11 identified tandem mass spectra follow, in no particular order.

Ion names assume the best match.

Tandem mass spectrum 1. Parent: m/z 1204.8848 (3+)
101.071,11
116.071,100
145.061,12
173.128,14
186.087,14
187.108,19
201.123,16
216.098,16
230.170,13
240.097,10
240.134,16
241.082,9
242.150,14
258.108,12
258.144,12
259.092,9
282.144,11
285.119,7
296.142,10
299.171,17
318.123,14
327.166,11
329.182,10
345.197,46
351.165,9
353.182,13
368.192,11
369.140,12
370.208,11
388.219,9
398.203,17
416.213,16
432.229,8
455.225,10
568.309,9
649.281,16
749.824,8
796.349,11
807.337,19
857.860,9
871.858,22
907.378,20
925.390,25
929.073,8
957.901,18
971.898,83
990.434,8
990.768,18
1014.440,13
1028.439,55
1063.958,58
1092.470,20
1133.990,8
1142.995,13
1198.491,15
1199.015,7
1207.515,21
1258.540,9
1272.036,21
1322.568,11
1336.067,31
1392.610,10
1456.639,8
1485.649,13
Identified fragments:
- y1 +P, 116.071
- y2 +A, 187.108
- b1 +(tmt)-D, 345.197
- b2 +S, 432.229
- b4 +GC(cam), 649.281
- b5 +F, 796.349
- b6 +E, 925.390
- b9 +GSE, 1198.491
- b12++ +SGR, 749.824
- b13++ +D, 807.337
- b14++ +E, 871.858
- b15++ +A, 907.378
- b16++ +E, 971.898
- b17++ +L, 1028.439
- b18++ +A, 1063.958
- b19++ +G, 1092.470
- b20++ +T, 1142.995
- b21++ +E, 1207.515
- b22++ +E, 1272.036
- b23++ +Q, 1336.067
- b24++ +L, 1392.610
- b25++ +Q, 1456.639
- b20-H2O++, 1133.990
- internal SG, 145.061
- internal LS-CO, 173.128
- internal QG, 186.087
- internal LS, 201.123
- internal SGA, 216.098
- internal EQ-H2O, 240.097
- internal GLS-H2O, 240.134
- internal EE-H2O, 241.082
- internal QL, 242.150
- internal EQ, 258.108
- internal GLS, 258.144
- internal EE, 259.092
- internal LQG, 299.171
- internal LSGA, 329.182
- internal QLQ, 370.208
- imm Q, 101.071
- cleaved tag, 230.170
Shortlist:
- (tmt)-DSGC(cam)FEGSESGRDEAELAGTEEQLQGLSLSGAP [99%]
Modified residues: a TMT 6/10/11-plex tag on the N-terminus and carbamidomethylation on C4
Error: -1.3 ppm
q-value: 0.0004

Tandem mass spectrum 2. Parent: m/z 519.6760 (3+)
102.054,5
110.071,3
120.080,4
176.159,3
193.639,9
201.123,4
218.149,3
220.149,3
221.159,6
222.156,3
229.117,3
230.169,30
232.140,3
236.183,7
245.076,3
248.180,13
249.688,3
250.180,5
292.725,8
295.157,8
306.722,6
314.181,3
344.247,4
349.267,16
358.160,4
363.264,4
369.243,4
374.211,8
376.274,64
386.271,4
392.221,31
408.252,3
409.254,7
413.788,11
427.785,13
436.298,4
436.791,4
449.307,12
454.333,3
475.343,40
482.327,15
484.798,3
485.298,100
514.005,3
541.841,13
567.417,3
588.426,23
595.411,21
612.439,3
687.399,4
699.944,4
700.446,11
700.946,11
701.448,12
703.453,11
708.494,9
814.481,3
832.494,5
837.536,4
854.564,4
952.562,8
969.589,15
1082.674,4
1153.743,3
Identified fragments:
- y1 +K(tmt), 376.274
- y2 +V, 475.343
- y3 +L, 588.426
- y4 +D, 703.453
- y5 +E, 832.494
- b1 +(tmt)-R, 386.271
- b1++, 193.639
- b2++ +L, 250.180
- b3 +L, 612.439
- b3++, 306.722
- b4++ +L, 363.264
- b5 +E, 854.564
- b5++, 427.785
- b6 +D, 969.589
- b6++, 485.298
- b7 +L, 1082.674
- b7++, 541.841
- y5-H2O, 814.481
- y8-H2O, 1153.743
- b2-NH3, 482.327
- b3-NH3, 595.411
- b4-NH3, 708.494
- b5-NH3, 837.536
- b6-NH3, 952.562
- internal DL-CO, 201.123
- internal DL, 229.117
- internal ED, 245.076
- internal LED, 358.160
- imm E, 102.054
- cleaved tag, 230.169
Shortlist:
- (tmt)-RLLLEDLVK(tmt) [99%]
Modified residues: a TMT 6/10/11-plex tag on the N-terminus and a TMT 6/10/11-plex tag on K9
Error: -0.3 ppm
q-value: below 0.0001

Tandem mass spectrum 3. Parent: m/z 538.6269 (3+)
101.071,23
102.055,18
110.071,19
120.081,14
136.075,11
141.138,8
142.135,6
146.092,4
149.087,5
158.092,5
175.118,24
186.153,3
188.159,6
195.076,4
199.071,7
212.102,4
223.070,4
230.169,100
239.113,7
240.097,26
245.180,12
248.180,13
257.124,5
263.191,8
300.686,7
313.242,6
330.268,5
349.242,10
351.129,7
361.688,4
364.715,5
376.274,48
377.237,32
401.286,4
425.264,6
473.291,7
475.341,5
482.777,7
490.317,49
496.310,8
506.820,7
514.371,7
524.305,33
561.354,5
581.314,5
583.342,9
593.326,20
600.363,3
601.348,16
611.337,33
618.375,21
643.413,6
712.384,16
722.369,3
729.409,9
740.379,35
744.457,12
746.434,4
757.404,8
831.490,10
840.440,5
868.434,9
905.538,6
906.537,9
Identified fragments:
- y1 +K(tmt), 376.274
- y2 +N, 490.317
- y3 +Q, 618.375
- y4 +Q, 746.434
- b1 +(tmt)-F, 377.237
- b2 +F, 524.305
- b3 +S, 611.337
- b4 +E, 740.379
- b5 +Q, 868.434
- y2-NH3, 473.291
- y3-H2O, 600.363
- y3-NH3, 601.348
- y4-NH3, 729.409
- b3-H2O, 593.326
- b4-H2O, 722.369
- a1, 349.242
- a2, 496.310
- a3, 583.342
- a4, 712.384
- a5, 840.440
- internal QQ, 257.124
- imm Q, 101.071
- imm E, 102.055
- imm F, 120.081
- cleaved tag, 230.169
Shortlist:
- (tmt)-FFSEQQQNK(tmt) [99%]
Modified residues: a TMT 6/10/11-plex tag on the N-terminus and a TMT 6/10/11-plex tag on K9
Error: -1.6 ppm
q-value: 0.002

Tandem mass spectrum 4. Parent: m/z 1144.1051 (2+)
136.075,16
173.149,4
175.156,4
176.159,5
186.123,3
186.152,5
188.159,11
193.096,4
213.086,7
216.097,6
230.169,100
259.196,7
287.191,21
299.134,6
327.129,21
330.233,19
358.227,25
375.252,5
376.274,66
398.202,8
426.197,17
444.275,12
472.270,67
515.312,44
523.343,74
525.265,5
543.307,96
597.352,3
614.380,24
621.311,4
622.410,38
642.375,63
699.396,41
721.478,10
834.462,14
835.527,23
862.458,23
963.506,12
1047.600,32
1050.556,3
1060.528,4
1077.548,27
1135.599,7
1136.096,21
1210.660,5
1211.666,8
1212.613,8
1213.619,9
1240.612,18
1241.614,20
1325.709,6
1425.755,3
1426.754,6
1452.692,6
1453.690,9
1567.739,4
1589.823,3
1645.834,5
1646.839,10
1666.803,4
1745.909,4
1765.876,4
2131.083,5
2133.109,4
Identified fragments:
- y1 +K(tmt), 376.274
- y2 +F, 523.343
- y3 +V, 622.410
- y4 +V, 721.478
- y5 +N, 835.527
- y7 +PD, 1047.600
- y8 +Y, 1210.660
- y10 +TN, 1425.755
- y12 +GY, 1645.834
- b1 +(tmt)-G, 287.191
- b2 +A, 358.227
- b3 +N, 472.270
- b4 +A, 543.307
- b5 +V, 642.375
- b6 +G, 699.396
- b7 +Y, 862.458
- b8 +T, 963.506
- b9 +N, 1077.548
- b10 +Y, 1240.612
- b12 +PD, 1452.692
- b9-NH3, 1060.528
- a1, 259.196
- a2, 330.233
- a3, 444.275
- a4, 515.312
- a5, 614.380
- a7, 834.462
- a10, 1212.613
- precursor-NH3++, 1135.599
- internal PD, 213.086
- internal TN, 216.097
- internal PDN, 327.129
- internal PDNV, 426.197
- internal PDNVV, 525.265
- imm Y, 136.075
- cleaved tag, 230.169
- a10 13C, 1213.619
- b10 13C, 1241.614
- b12 13C, 1453.690
Shortlist:
- (tmt)-GANAVGYTNYPDNVVFK(tmt) [99%]
Modified residues: a TMT 6/10/11-plex tag on the N-terminus and a TMT 6/10/11-plex tag on K17
Error: -4.1 ppm
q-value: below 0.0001

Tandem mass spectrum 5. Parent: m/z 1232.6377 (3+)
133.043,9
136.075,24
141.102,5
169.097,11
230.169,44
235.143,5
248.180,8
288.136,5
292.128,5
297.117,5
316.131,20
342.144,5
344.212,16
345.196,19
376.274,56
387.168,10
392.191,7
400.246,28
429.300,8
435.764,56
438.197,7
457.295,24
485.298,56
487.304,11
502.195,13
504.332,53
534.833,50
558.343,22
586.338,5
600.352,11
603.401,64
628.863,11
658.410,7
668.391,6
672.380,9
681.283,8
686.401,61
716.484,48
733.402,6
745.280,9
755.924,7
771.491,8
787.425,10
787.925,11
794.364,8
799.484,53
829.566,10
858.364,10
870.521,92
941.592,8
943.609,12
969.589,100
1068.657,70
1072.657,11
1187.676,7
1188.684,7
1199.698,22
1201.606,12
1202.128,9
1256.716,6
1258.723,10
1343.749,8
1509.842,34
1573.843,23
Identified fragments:
- y1 +K(tmt), 376.274
- y2 +Q, 504.332
- y3 +V, 603.401
- y4 +I, 716.484
- y5 +I, 829.566
- y6 +N, 943.609
- y7 +E, 1072.657
- y8 +D, 1187.676
- y9 +A, 1258.723
- y12 +PAM(ox), 1573.843
- y12++, 787.425
- b1 +(tmt)-N, 344.212
- b2 +I, 457.295
- b3 +T, 558.343
- b4 +Q, 686.401
- b5 +I, 799.484
- b6 +A, 870.521
- b7 +V, 969.589
- b8 +V, 1068.657
- b9 +M, 1199.698
- b10 +G, 1256.716
- b11 +S, 1343.749
- y2-NH3, 487.304
- y12-CH4SO, 1509.842
- b4-H2O, 668.391
- a2, 429.300
- a4, 658.410
- a5, 771.491
- a7, 941.592
- internal PA-CO, 141.102
- internal PA, 169.097
- internal VMG, 288.136
- internal GAY, 292.128
- internal PAM(ox), 316.131
- internal PAM(ox)A, 387.168
- internal PAM(ox)AD, 502.195
- imm C(cam), 133.043
- imm Y, 136.075
- cleaved tag, 230.169
- y12++ 13C, 787.925
- y8 13C, 1188.684
Shortlist:
- (tmt)-NITQIAVVMGSC(cam)TAGGAYVPAM(ox)ADENIIVQK(tmt) [99%]
Modified residues: a TMT 6/10/11-plex tag on the N-terminus, carbamidomethylation on C12, oxidation on M22 and a TMT 6/10/11-plex tag on K31
Error: -6.1 ppm
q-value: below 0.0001

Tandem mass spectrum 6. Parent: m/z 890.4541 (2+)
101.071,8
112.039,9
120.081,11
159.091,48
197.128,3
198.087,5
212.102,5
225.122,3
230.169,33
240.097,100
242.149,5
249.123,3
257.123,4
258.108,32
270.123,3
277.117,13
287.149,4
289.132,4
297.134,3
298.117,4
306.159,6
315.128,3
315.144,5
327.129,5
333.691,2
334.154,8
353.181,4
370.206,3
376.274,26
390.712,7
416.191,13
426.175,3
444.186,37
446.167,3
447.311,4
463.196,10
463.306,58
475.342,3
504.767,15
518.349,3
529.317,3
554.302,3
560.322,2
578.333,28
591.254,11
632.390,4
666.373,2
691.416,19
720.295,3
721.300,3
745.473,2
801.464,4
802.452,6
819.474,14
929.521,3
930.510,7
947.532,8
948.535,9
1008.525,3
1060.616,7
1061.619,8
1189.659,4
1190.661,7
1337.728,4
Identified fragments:
- y1 +K(tmt), 376.274
- y2 +S, 463.306
- y3 +D, 578.333
- y4 +L, 691.416
- y5 +Q, 819.474
- y6 +Q, 947.532
- y7 +L, 1060.616
- y8 +E, 1189.659
- b2 +(ac)-SQ, 258.108
- b3 +W, 444.186
- b4 +F, 591.254
- b5 +E, 720.295
- y3-H2O, 560.322
- y5-H2O, 801.464
- y5-NH3, 802.452
- y6-H2O, 929.521
- y6-NH3, 930.510
- b2-H2O, 240.097
- b3-H2O, 426.175
- a3, 416.191
- internal LQ, 242.149
- internal FE-CO, 249.123
- internal QQ, 257.123
- internal FE, 277.117
- internal QW-CO, 287.149
- internal WF-CO, 306.159
- internal QW, 315.144
- internal WF, 334.154
- internal LQQ, 370.206
- internal WFE, 463.196
- imm Q, 101.071
- imm F, 120.081
- imm W, 159.091
- cleaved tag, 230.169
- y6 13C, 948.535
- y7 13C, 1061.619
Shortlist:
- (ac)-SQWFELQQLDSK(tmt) [99%]
Modified residues: acetylation on the N-terminus and a TMT 6/10/11-plex tag on K12
Error: -5.9 ppm
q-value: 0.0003

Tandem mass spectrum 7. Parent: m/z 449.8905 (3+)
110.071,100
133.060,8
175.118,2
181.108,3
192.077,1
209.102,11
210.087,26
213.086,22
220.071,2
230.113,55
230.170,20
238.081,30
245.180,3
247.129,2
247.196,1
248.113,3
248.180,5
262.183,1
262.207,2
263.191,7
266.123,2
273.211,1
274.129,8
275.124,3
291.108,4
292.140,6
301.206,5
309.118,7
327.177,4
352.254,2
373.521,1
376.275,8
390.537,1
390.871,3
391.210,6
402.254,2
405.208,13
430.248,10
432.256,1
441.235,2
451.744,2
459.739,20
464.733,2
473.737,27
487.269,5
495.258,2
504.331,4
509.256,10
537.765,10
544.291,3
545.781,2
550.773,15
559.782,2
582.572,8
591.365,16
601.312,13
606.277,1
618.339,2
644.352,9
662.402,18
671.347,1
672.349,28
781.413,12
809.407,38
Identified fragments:
- y1 +N, 133.060
- y2 +P, 230.113
- b1 +(tmt)-A, 301.206
- b2 +E, 430.248
- b3 +G, 487.269
- b4 +G, 544.291
- b5 +G, 601.312
- b6 +A, 672.349
- b7 +H, 809.407
- b7++, 405.208
- b8++ +H, 473.737
- b9++ +A, 509.256
- b10++ +T, 559.782
- y2-NH3, 213.086
- b8-H2O++, 464.733
- b10-H2O++, 550.773
- a1, 273.211
- a2, 402.254
- a6, 644.352
- a7, 781.413
- internal AH-CO, 181.108
- internal AH, 209.102
- internal HH-CO, 247.129
- internal GAH, 266.123
- internal HH, 275.124
- imm H, 110.071
- cleaved tag, 230.170
Shortlist:
- (tmt)-AEGGGAHHATPN [99%]
Modified residues: a TMT 6/10/11-plex tag on the N-terminus
Error: -2.5 ppm
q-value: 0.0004

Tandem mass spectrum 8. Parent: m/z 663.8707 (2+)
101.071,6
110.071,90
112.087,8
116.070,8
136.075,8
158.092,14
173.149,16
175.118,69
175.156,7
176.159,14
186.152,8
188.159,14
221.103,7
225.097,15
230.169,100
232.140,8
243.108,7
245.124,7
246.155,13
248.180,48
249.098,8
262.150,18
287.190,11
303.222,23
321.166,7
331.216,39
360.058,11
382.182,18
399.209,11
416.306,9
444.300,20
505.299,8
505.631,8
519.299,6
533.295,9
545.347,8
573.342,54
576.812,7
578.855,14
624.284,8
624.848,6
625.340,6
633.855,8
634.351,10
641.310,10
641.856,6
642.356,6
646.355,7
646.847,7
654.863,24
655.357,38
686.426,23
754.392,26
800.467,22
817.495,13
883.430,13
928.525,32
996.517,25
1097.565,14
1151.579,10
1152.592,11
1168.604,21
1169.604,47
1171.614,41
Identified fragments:
- y1 +R, 175.118
- y2 +S, 262.150
- y3 +H, 399.209
- y5 +NQ, 641.310
- y6 +L, 754.392
- y7 +E, 883.430
- y8 +L, 996.517
- b1 +(tmt)-T, 331.216
- b2 +L, 444.300
- b3 +E, 573.342
- b4 +L, 686.426
- b5 +N, 800.467
- b6 +Q, 928.525
- b7++ +H, 533.295
- b8++ +S, 576.812
- y1-NH3, 158.092
- y2-NH3, 245.124
- y3-NH3, 382.182
- y5-NH3, 624.284
- a1, 303.222
- a2, 416.306
- a3, 545.347
- precursor-H2O++, 654.863
- precursor-NH3++, 655.357
- internal HS, 225.097
- internal NQ, 243.108
- imm Q, 101.071
- imm H, 110.071
- imm R-NH3, 112.087
- cleaved tag, 230.169
Shortlist:
- (tmt)-TLELNQHSR [99%]
Modified residues: a TMT 6/10/11-plex tag on the N-terminus
Error: +1.1 ppm
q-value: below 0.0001

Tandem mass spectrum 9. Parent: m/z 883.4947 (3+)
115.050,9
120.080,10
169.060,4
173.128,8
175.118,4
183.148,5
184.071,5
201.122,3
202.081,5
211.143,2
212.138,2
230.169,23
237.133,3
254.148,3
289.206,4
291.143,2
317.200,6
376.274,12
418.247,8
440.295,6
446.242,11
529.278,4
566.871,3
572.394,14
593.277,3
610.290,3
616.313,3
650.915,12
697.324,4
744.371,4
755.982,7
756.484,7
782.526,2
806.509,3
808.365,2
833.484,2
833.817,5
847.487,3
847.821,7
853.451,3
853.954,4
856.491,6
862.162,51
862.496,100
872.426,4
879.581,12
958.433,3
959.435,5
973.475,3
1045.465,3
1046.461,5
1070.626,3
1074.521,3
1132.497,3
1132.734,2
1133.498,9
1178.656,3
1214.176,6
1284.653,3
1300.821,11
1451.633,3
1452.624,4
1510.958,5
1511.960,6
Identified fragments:
- y1 +K(tmt), 376.274
- y3 +PV, 572.394
- y5 +PL, 782.526
- y6 +P, 879.581
- y6++, 440.295
- y8 +PR, 1132.734
- y8++, 566.871
- y10 +PA, 1300.821
- y10++, 650.915
- y12 +PI, 1510.958
- y12++, 755.982
- y13++ +T, 806.509
- b1 +(tmt)-S, 317.200
- b2 +E, 446.242
- b3 +M(ox), 593.277
- b5 +SQ, 808.365
- b3-CH4SO, 529.278
- b4-CH4SO, 616.313
- b5-CH4SO, 744.371
- b6-CH4SO, 872.426
- b7-CH4SO, 973.475
- b8-CH4SO, 1074.521
- b10-CH4SO, 1284.653
- a1, 289.206
- a2, 418.247
- precursor-CH4SO+++, 862.162
- cleaved tag, 230.169
- y12++ 13C, 756.484
- precursor-CH4SO+++ 13C, 862.496
- y12 13C, 1511.960
Shortlist:
- (tmt)-SEM(ox)SQQTTPIPAPRPPLPVK(tmt) [99%]
Modified residues: a TMT 6/10/11-plex tag on the N-terminus, oxidation on M3 and a TMT 6/10/11-plex tag on K20
Error: -5.7 ppm
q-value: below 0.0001

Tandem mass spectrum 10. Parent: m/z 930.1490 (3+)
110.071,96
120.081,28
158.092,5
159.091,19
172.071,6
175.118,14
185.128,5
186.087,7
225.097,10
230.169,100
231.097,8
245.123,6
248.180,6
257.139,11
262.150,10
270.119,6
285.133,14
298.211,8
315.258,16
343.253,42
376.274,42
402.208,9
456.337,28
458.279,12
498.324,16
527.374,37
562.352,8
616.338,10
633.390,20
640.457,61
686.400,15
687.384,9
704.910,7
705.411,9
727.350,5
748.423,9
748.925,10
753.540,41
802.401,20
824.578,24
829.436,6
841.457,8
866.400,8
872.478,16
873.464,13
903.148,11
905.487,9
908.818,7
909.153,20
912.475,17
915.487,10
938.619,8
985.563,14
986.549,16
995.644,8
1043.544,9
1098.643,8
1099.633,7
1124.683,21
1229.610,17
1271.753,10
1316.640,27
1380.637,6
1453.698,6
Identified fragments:
- y1 +R, 175.118
- y2 +S, 262.150
- y8, 866.400
- y13, 1380.637
- b1 +(tmt)-L, 343.253
- b2 +I, 456.337
- b3 +A, 527.374
- b4 +L, 640.457
- b5 +L, 753.540
- b6 +A, 824.578
- b7 +N, 938.619
- b8 +G, 995.644
- b9 +E, 1124.683
- b10 +F, 1271.753
- b11++ +H, 704.910
- b12++ +S, 748.423
- b14++ +GE, 841.457
- b15++ +Q, 905.487
- y1-NH3, 158.092
- y2-NH3, 245.123
- y4-CH4SO, 402.208
- y6-CH4SO, 616.338
- y8-CH4SO, 802.401
- y9-CH4SO, 915.487
- y10-CH4SO, 1043.544
- y12-CH4SO, 1229.610
- y13-CH4SO, 1316.640
- y14-CH4SO, 1453.698
- a1, 315.258
- precursor-CH4SO+++, 908.818
- internal NG, 172.071
- internal IA, 185.128
- internal AN, 186.087
- internal HS, 225.097
- internal ET, 231.097
- internal FH-CO, 257.139
- internal FH, 285.133
- internal IAL, 298.211
- imm H, 110.071
- imm F, 120.081
- cleaved tag, 230.169
- b11++ 13C, 705.411
- b12++ 13C, 748.925
- precursor-CH4SO+++ 13C, 909.153
Shortlist:
- (tmt)-LIALLANGEFHSGEQLGETLGM(ox)SR [99%]
Modified residues: a TMT 6/10/11-plex tag on the N-terminus and oxidation on M22
Error: -6.3 ppm
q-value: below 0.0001

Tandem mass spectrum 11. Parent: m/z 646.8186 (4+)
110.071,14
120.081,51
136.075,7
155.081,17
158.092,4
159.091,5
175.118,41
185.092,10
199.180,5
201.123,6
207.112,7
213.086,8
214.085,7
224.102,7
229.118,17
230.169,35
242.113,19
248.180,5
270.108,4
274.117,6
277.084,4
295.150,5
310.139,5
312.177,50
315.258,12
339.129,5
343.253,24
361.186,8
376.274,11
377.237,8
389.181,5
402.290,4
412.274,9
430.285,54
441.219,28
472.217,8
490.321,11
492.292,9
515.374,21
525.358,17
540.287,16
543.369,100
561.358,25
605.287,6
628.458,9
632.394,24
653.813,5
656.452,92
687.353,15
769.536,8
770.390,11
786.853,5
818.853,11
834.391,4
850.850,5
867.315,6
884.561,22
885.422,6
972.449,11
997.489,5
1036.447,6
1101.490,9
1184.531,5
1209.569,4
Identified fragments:
- y1 +R, 175.118
- y2 +H, 312.177
- y3 +E, 441.219
- y4 +V, 540.287
- y5 +F, 687.353
- y6 +M(ox), 834.391
- y8 +SD, 1036.447
- y14++, 850.850
- b1 +(tmt)-I, 343.253
- b2 +S, 430.285
- b3 +L, 543.369
- b4 +L, 656.452
- b5 +L, 769.536
- b6 +D, 884.561
- y1-NH3, 158.092
- y2-NH3, 295.150
- y6-CH4SO, 770.390
- y7-CH4SO, 885.422
- y8-CH4SO, 972.449
- y9-CH4SO, 1101.490
- y14-CH4SO++, 818.853
- b2-H2O, 412.274
- b3-H2O, 525.358
- a1, 315.258
- a2, 402.290
- a3, 515.374
- a4, 628.458
- internal PG, 155.081
- internal DP-CO, 185.092
- internal SL, 201.123
- internal DP, 213.086
- internal PGS-H2O, 224.102
- internal LD, 229.118
- internal PGS, 242.113
- internal DPG, 270.108
- internal M(ox)E, 277.084
- internal PGSF, 389.181
- imm H, 110.071
- imm F, 120.081
- cleaved tag, 230.169
Shortlist:
- (tmt)-ISLLLDPGSFM(ox)ESDM(ox)FVEHR [99%]
Modified residues: a TMT 6/10/11-plex tag on the N-terminus, oxidation on M11 and oxidation on M15
Error: -3.8 ppm
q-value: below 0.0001

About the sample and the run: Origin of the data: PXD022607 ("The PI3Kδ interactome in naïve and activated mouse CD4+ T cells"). Origin (species): Mus musculus. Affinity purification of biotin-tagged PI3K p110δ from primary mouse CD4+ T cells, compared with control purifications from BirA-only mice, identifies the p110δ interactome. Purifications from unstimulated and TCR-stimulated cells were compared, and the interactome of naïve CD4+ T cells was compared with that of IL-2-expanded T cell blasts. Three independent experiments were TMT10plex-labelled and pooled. Conditions of this sample: material: CD4+ T cell blasts; extract: streptavidin affinity purification; mixed: p110δ-AviTag vs control pull-down, unstimulated vs TCR-stimulated. Digestion protease: trypsin. Fragmentation: HCD; instrument: Q Exactive Plus.